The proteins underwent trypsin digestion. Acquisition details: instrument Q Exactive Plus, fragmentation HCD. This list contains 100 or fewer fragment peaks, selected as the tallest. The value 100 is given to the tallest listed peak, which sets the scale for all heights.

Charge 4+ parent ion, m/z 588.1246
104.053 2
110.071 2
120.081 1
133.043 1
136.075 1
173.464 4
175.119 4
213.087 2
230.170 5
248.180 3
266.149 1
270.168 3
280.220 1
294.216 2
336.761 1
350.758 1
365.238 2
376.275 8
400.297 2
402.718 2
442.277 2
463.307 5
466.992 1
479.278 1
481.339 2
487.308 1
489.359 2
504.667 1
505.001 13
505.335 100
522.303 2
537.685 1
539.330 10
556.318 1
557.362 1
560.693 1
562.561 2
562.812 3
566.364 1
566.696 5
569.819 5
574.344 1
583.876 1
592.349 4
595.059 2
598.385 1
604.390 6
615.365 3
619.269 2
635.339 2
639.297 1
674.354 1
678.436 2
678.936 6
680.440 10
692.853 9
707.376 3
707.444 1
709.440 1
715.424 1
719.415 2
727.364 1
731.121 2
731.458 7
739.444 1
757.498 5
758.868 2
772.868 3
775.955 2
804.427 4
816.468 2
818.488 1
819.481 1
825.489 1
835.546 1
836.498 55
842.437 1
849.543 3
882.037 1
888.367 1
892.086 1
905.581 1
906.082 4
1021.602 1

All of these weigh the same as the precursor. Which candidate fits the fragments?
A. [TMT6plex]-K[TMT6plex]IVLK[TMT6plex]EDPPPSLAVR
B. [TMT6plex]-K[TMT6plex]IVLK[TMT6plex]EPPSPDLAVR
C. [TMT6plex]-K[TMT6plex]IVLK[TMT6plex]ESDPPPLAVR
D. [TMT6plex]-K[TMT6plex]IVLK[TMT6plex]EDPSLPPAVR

Best fit: D

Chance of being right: 99%
Labelled peaks: {"y1": 175.119, "int. DP": 213.087, "whole tag": 230.170, "int. PPA": 266.149, "y5++": 270.168, "b1++": 294.216, "b2++": 350.758, "b3++": 400.297, "y4": 442.277, "b6+++": 466.992, "int. K[TMT6plex]E": 487.308, "b7+++": 505.335, "y5-NH3": 522.303, "b8+++": 537.685, "y5": 539.330, "b9+++": 566.696, "b10+++": 604.390, "y11++": 719.415, "y7": 739.444, "b7++": 757.498, "y12++": 775.955, "y8-H2O": 818.488, "y13++": 825.489, "y8": 836.498, "b9++": 849.543, "y14++": 882.037, "b10++": 906.082}